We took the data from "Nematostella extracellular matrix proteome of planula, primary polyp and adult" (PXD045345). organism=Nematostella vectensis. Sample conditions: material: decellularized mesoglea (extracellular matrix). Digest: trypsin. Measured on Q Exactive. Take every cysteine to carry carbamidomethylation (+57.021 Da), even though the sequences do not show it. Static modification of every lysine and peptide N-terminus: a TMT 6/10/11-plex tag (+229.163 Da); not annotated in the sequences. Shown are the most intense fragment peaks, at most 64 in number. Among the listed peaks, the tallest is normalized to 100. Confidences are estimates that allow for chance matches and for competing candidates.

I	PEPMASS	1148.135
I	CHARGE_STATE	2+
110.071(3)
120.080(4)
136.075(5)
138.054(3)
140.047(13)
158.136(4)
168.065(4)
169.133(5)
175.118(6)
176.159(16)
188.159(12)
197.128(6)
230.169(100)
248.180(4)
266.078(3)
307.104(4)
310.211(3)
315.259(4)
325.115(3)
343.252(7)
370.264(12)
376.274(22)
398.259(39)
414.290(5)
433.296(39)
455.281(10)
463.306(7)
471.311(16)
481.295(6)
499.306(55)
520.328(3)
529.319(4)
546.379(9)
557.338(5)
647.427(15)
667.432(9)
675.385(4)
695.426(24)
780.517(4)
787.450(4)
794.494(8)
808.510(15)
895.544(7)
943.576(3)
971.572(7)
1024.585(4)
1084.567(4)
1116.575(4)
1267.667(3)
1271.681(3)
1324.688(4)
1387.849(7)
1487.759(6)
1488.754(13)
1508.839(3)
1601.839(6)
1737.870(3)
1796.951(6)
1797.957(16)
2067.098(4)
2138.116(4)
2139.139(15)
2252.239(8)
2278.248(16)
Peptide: PATPVIYGNEETFTIGK (0.99)
PTMs: only the fixed ones
Chemical formula: C100[13C]8H169N21[15N]2O31
Monoisotopic mass: 2294.2564 Da
Explained intensity: 66%
Cleavages seen: 13 of 16
Protein match: transketolase (NEMVEDRAFT_v1g162417, A7RT86)
Position in protein: 479-495
Residues whose order the peaks leave open: P1-A2, P4-V5, N9-E10
Marked peaks: immonium F 120.080; immonium Y 136.075; int PV-CO 169.133; int PV 197.128; tag ion 230.169; int PVI 310.211; a2 370.264; y1 376.274; b2 398.259; y2 433.296; a3 471.311; b3-H2O 481.295; b3 499.306; y3 546.379; y4 647.427; a5 667.432; b5 695.426; a6 780.517; y5 794.494; b6 808.510; y6 895.544; a7 943.576; b7 971.572; y7 1024.585; y9 1267.667; b10 1271.681; y10 1324.688; y11 1487.759; y14 1796.951